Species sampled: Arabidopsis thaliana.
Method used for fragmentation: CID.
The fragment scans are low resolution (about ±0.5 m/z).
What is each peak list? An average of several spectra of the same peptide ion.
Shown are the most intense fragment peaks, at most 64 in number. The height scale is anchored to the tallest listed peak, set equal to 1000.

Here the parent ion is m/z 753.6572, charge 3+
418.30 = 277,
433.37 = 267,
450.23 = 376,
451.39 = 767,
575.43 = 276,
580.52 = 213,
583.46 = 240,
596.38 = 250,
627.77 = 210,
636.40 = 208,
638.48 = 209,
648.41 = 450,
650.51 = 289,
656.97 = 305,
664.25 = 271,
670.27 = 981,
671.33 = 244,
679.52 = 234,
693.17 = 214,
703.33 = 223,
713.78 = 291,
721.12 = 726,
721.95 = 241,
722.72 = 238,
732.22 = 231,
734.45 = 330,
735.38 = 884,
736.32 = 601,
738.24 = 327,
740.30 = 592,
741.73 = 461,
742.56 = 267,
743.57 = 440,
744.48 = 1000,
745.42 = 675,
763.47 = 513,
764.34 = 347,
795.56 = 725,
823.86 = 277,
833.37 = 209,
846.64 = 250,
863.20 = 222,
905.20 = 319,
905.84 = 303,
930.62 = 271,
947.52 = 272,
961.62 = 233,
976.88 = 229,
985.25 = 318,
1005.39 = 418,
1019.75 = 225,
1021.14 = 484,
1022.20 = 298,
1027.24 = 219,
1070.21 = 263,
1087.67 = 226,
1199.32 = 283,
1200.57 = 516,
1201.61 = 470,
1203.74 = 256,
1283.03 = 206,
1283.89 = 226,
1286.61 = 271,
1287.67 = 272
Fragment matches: y3 +C[Carbamidomethyl]DR at 450.23; y5 +GY at 670.27; y6 +Y at 833.37; y8 +GD at 1005.39; y9++ +C[Carbamidomethyl] at 583.46; y10++ +F at 656.97; b1 +[iTRAQ8plex]-Q at 433.37; b3 +C[Carbamidomethyl]G at 650.51; b4 +L at 763.47; b6 +PS at 947.52; b8++ +FC[Carbamidomethyl] at 627.77; b10++ +GD at 713.78; b11++ +Y at 795.56; b12++ +G at 823.86; b13++ +Y at 905.84; b14++ +C[Carbamidomethyl] at 985.25; y5 iso1 at 671.33
Peptide candidates:
#1 [iTRAQ8plex]-QC[Carbamidomethyl]GLPSFC[Carbamidomethyl]GDYGYC[Carbamidomethyl]DR 99%
Source protein: EP1-like glycoprotein 2 (At1g78830, Q9ZVA2)
Protein's organism: Arabidopsis thaliana